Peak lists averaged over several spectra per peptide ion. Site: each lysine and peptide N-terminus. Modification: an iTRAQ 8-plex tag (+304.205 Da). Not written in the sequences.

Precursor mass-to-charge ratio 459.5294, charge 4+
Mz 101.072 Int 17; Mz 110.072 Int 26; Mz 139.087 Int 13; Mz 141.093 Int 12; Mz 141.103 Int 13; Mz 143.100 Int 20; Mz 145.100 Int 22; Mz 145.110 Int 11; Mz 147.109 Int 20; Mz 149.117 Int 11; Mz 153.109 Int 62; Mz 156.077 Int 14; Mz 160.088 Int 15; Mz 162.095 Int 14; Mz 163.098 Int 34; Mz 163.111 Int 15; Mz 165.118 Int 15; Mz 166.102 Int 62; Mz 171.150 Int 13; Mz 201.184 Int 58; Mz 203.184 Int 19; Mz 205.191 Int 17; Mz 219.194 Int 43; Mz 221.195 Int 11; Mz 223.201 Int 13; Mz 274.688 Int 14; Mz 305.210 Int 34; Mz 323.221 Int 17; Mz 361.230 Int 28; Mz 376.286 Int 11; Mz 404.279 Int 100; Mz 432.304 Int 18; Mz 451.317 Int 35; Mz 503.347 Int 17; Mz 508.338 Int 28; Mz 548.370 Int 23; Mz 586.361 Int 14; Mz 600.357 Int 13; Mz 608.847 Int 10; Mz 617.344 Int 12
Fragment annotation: 451.317 is y1 +K; 508.338 is y2 +G; 617.344 is y9^2+; 404.279 is b1 +V; 503.347 is b2 +V; 600.357 is b9^2+; 376.286 is a1; 101.072 is immonium Q; 305.210 is intact tag
Possible identities:
* VVVTRPGGEQGK [99%]
Mods: only the fixed ones
Calculated mass: 1834.0886 Da
Bond coverage: 6 of 11
Residues whose order the peaks leave open: T4-E9

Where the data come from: Derived from Escherichia coli. Acquired with HCD fragmentation.